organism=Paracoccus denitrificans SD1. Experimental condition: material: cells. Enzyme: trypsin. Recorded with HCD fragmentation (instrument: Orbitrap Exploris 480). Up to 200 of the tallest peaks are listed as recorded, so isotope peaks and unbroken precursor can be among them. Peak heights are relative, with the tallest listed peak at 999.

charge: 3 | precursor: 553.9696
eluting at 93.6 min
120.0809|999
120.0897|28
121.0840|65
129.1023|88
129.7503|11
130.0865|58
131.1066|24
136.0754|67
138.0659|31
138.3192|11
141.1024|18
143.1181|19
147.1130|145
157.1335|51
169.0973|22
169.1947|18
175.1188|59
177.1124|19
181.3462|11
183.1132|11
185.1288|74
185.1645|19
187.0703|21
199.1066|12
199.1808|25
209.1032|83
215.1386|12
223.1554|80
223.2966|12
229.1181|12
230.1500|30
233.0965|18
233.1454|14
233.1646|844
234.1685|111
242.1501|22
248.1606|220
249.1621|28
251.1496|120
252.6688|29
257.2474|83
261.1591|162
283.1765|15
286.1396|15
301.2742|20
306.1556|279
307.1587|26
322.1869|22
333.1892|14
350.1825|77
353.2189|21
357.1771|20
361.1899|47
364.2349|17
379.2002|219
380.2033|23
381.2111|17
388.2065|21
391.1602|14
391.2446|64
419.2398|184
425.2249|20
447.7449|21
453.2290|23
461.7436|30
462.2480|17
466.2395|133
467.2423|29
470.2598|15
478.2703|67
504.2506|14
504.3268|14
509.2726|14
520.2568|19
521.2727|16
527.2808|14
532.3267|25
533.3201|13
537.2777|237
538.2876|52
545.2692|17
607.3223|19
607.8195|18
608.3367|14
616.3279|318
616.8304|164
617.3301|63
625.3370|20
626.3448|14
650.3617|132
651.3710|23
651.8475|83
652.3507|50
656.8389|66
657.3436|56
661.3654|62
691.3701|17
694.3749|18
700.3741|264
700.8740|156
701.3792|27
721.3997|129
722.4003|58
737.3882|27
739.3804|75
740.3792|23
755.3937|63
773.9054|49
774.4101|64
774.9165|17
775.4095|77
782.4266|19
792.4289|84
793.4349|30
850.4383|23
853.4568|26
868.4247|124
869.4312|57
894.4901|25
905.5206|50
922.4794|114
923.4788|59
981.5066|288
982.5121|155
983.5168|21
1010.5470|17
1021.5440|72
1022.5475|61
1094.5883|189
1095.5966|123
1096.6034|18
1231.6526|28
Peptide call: IFPAHLIENFVMTK, probability 99%
Molecular formula: C79H122N18O19S; Error: +0.9 ppm; Matched intensity: 69%; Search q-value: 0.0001; From protein: Glutamate--putrescine ligase (Pden_3702, A1B8C5); Species: Paracoccus denitrificans
Matched peaks:
y1+: 147.1130
y2+: 248.1606
y3+: 379.2002
y4+: 478.2703
y5+: 625.3370
y6+: 739.3804
y7+: 868.4247
y8+: 981.5066
y9+: 1094.5883
y10+: 1231.6526
y10++: 616.3279
y11++: 651.8475
y12++: 700.3741
y13++: 773.9054
b2+: 261.1591
y1-H2O+: 129.1023
y1-NH3+: 130.0865
y2-H2O+: 230.1500
y3-H2O+: 361.1899
y5-H2O+: 607.3223
y12-H2O++: 691.3701
a2+: 233.1646
internal PA-CO: 141.1024
internal PA: 169.0973
internal AH: 209.1032
internal HL-CO: 223.1554
internal MT: 233.0965
internal HL: 251.1496
internal PAH: 306.1556
internal AHL: 322.1869
internal IEN: 357.1771
internal HLI: 364.2349
internal ENF: 391.1602
internal PAHL: 419.2398
internal LIEN: 470.2598
internal PAHLI: 532.3267
internal PAHLIE: 661.3654
F immonium: 120.0809
F immonium iso1: 121.0840
a2+ iso1: 234.1685
y2+ iso1: 249.1621
internal PAH iso1: 307.1587
y3+ iso1: 380.2033
y10++ iso1: 616.8304
y10++ iso2: 617.3301
y5+ iso1: 626.3448
y11++ iso1: 652.3507
y12++ iso1: 700.8740
y12++ iso2: 701.3792
y6+ iso1: 740.3792
y13++ iso1: 774.4101
y13++ iso2: 774.9165
y7+ iso1: 869.4312
y8+ iso1: 982.5121
y8+ iso2: 983.5168
y9+ iso1: 1095.5966
y9+ iso2: 1096.6034
Further peaks fit a co-eluting peptide: EGVLQVELAALAYQR [z=3] - y1+ 175.1188, b2+ 187.0703, b3+ 286.1396, y3+ 466.2395, b5+ 527.2808, y4+ 537.2777, y5+ 650.3617, y6+ 721.3997, b7+ 755.3937, y8+ 905.5206, b10+ 1010.5470